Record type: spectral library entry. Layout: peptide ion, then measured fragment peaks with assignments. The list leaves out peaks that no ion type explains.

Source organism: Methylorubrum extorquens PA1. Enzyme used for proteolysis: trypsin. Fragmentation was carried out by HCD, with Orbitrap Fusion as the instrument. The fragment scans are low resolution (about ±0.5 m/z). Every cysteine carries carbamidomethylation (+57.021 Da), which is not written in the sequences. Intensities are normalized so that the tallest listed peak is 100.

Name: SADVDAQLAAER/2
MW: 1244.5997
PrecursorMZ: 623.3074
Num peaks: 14
131.09 42 a2
159.12 31 b2
246.17 39 a3
274.03 89 b3
304.22 17 y2
446.25 59 y4
488.21 18 b5
559.45 44 y5
614.48 27 precursor-H2O²⁺
669.35 15 b7-H2O or y6-H2O
758.67 13 y7
873.58 100 y8
874.58 32 y8 13C
972.74 40 y9
Est. probability: 99%

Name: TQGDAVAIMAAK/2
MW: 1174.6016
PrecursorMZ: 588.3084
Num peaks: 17
129.18 29 y1-H2O
147.19 23 y1
202.12 10 a2
212.15 17 b2-H2O
218.07 11 y2
230.11 61 b2
287.08 12 b3
289.17 12 y3
402.15 18 b4
420.18 22 y4
533.34 13 y5
555.28 31 b6-NH3
604.38 33 y6
703.47 15 y7
774.56 18 y8
946.55 100 y10
947.63 36 y10 13C
Est. probability: 99%

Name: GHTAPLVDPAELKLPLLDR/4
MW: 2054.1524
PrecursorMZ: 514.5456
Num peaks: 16
175.08 19 y1
307.19 31 y5²⁺
367.19 36 b4
403.31 20 y3
422.34 56 y11³⁺
559.38 33 b6-H2O
577.36 54 b6
578.34 11 b6 13C
584.44 21 y10²⁺
613.41 53 y5
614.39 22 y5 13C
633.11 100 y11²⁺
726.60 19 y6
791.52 14 b8
854.60 25 y7
967.73 11 y8
Est. probability: 99%

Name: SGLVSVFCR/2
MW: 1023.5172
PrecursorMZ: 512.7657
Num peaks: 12
158.14 7 y1-NH3
175.17 34 y1
258.14 67 b3
329.21 10 a4
357.25 10 b4
444.14 10 b5
482.17 23 y3
564.25 11 y4-NH3
581.29 23 y4
668.33 100 y5
669.34 21 y5 13C
767.46 31 y6
Est. probability: 99%

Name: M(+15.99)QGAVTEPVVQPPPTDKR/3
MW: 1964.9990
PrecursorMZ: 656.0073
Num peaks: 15
276.05 15 b2
303.23 50 y2
357.26 22 y6²⁺
404.17 24 b4
405.70 37 y7²⁺
713.55 22 y6
715.39 18 b14-H2O²⁺ or b7-H2O
732.44 16 y13²⁺
733.30 48 b7
810.53 100 y7
830.45 41 b8
846.28 36 y16²⁺
911.40 21 b9-H2O
921.52 28 y8-NH3
1037.72 16 y9
Est. probability: 99%

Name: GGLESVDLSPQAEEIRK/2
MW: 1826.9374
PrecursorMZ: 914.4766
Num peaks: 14
303.19 25 y2
357.17 30 b4
444.04 12 b5
525.21 16 b6-H2O
586.19 18 y10²⁺
643.39 12 y11²⁺
745.70 11 y6
857.85 19 y15²⁺
970.62 100 y8
971.54 13 y8 13C
1057.77 25 y9
1170.71 60 y10
1285.84 27 y11
1286.78 12 y11 13C
Est. probability: 99%